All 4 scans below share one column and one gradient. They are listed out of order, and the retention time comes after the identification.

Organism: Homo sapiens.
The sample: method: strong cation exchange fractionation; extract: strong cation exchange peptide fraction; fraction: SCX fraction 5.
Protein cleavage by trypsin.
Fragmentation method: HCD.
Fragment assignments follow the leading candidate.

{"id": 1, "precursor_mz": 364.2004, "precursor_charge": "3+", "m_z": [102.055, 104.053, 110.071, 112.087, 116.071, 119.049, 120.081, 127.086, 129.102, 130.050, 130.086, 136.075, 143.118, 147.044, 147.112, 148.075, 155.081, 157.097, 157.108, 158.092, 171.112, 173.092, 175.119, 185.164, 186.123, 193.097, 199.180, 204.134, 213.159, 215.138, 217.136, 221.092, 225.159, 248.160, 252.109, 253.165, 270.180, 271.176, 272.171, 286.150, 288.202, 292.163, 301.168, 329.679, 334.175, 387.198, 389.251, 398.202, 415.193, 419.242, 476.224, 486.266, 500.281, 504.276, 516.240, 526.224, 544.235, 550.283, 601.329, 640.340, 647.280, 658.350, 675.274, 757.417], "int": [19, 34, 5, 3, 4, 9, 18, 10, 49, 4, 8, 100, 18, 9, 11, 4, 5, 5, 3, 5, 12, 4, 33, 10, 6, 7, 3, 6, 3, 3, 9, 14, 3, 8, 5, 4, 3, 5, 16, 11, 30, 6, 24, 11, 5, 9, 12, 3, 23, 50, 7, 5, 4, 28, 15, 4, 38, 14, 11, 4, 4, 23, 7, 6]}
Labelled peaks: y1 (147.112), y2 (204.134), y4 (389.251), y5 (504.276), y6 (601.329), y6^2+ (301.168), y7 (658.350), y7^2+ (329.679), y8 (757.417), b2 (221.092), b3 (334.175), y1-H2O (129.102), y1-NH3 (130.086), y2-H2O (186.123), a2 (193.097), int(GLV) (270.180), int(PN(deam)GK) (398.202), immonium Y (136.075)
Top hit: YGLVGPN(deam)GKGK
Reliability: 99%
RT (min): 27.3

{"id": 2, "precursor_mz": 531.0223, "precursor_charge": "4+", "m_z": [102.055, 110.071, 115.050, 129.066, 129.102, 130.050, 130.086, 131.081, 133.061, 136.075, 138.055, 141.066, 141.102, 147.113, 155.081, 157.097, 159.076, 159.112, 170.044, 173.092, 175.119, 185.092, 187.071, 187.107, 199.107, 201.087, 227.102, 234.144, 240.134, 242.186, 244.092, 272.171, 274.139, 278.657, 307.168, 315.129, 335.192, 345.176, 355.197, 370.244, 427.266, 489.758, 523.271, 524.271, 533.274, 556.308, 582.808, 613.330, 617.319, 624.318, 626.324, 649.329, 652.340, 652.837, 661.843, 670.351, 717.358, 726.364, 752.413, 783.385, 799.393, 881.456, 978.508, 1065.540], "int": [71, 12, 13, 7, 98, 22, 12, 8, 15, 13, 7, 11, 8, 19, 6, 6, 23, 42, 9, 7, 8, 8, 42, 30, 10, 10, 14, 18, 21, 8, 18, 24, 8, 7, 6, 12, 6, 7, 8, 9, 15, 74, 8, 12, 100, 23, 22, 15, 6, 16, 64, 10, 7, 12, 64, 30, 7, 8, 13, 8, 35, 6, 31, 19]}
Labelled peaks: y1 (147.113), y2 (234.144), y3 (335.192), y5 (523.271), y6 (624.318), y7 (752.413), y8 (881.456), y9 (978.508), y9^2+ (489.758), y10 (1065.540), y10^2+ (533.274), y11^2+ (582.808), y12^2+ (626.324), y13^2+ (661.843), y14^2+ (726.364), y16^2+ (783.385), b2 (242.186), b4 (370.244), b5 (427.266), b6 (556.308), b6^2+ (278.657), b7 (613.330), b7^2+ (307.168), b8 (670.351), b9 (799.393), y1-H2O (129.102), y1-NH3 (130.086), y10-H2O^2+ (524.271), y12-H2O^2+ (617.319), y13-H2O^2+ (652.837), y14-H2O^2+ (717.358), b3-H2O^2+ (141.102), b8-H2O (652.340), int(GG) (115.050), int(GA) (129.066), int(AS-CO) (131.081), int(AS-H2O) (141.066), int(SP-CO) (157.097), int(AS) (159.076), int(SV-CO) (159.112), int(EA-CO) (173.092), int(SP) (185.092), int(GE) (187.071), int(SV) (187.107), int(PE-CO) (199.107), int(EA) (201.087), int(PE) (227.102), int(GEG) (244.092), int(SVS) (274.139), int(GAGE) (315.129), int(ASVS) (345.176), int(PEK) (355.197), immonium E (102.055)
Top hit: KLGAGEGGEASVSPEKTSTTSK
Reliability: 99%
RT (min): 21.1

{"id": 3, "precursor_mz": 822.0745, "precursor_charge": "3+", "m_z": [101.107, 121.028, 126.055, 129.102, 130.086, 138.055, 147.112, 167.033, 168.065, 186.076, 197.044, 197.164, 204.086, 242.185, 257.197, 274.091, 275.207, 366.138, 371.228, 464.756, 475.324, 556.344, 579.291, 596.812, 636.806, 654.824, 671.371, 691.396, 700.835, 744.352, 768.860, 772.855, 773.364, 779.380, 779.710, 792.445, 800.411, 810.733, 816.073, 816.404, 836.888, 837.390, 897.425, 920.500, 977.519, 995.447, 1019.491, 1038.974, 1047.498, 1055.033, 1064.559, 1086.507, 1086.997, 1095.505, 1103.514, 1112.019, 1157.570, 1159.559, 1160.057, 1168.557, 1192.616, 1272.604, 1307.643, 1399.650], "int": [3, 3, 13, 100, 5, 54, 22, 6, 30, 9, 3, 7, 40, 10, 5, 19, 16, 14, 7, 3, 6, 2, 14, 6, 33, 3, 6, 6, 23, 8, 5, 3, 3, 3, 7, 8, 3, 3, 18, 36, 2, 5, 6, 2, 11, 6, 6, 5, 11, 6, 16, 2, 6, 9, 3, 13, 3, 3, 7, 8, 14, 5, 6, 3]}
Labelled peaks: y1 (147.112), y2 (275.207), y4 (475.324), y6 (691.396), y7 (792.445), y8 (920.500), y9 (977.519), y10 (1064.559), y12 (1192.616), y12^2+ (596.812), y13 (1307.643), y15^2+ (768.860), y17^2+ (897.425), y20^2+ (1047.498), y21^2+ (1112.019), y22^2+ (1168.557), y22^3+ (779.380), b2 (242.185), b3 (371.228), b5 (556.344), b6 (671.371), b7 (800.411), b8^2+ (464.756), b10 (1157.570), b10^2+ (579.291), b11 (1272.604), b11^2+ (636.806), b13^2+ (700.835), b14^2+ (744.352), b15^2+ (772.855), b16^2+ (836.888), b19^2+ (995.447), b20^2+ (1038.974), b21^2+ (1095.505), b22^2+ (1159.559), y1-H2O (129.102), y1-NH3 (130.086), y2-H2O (257.197), y21-NH3^2+ (1103.514), y22-NH3^2+ (1160.057), b21-H2O^2+ (1086.507), b21-NH3^2+ (1086.997), a1 (101.107), p-H2O^3+ (816.073), p-NH3^3+ (816.404), y22^3+ iso1 (779.710), b16^2+ iso1 (837.390)
Top hit: KIEGKDEKNDN(deam)GASGQTSESIKK
Reliability: 99%
RT (min): 19.0

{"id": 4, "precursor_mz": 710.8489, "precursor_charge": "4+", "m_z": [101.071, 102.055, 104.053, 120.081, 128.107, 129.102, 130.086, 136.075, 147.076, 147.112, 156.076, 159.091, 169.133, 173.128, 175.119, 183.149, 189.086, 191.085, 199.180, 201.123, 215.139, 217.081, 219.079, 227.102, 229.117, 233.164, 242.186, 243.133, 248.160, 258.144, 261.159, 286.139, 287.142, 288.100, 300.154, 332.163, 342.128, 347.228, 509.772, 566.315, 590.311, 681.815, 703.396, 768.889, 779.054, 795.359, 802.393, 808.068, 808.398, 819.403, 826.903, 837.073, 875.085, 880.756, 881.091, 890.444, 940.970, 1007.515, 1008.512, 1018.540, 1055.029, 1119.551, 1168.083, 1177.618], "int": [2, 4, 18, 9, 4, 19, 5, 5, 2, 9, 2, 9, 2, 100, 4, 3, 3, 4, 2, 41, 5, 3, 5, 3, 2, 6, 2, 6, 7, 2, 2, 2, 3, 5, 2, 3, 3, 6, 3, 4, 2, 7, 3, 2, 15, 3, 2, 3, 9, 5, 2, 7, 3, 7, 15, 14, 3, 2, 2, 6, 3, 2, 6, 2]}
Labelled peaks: y1 (147.112), y2 (248.160), y3 (347.228), y7 (819.403), y8 (890.444), y9 (1018.540), y9^2+ (509.772), y10^2+ (566.315), y13^2+ (768.889), y16^2+ (940.970), y18^2+ (1055.029), y19^2+ (1119.551), y20^2+ (1168.083), y20^3+ (779.054), y21^3+ (808.068), y22^3+ (837.073), y23^3+ (880.756), b2 (201.123), b3 (332.163), y1-H2O (129.102), y1-NH3 (130.086), a2 (173.128), int(MS-CO) (191.085), int(LT) (215.139), int(MS) (219.079), int(PE) (227.102), int(DL) (229.117), int(LK) (242.186), int(EL) (243.133), int(PED) (342.128), immonium E (102.055), immonium M (104.053), immonium F (120.081), y21^3+ iso1 (808.398), y23^3+ iso1 (881.091)
Top hit: SLMSSPEDLTKDFEELKAEEVDVTK
Reliability: 99%
RT (min): 140.1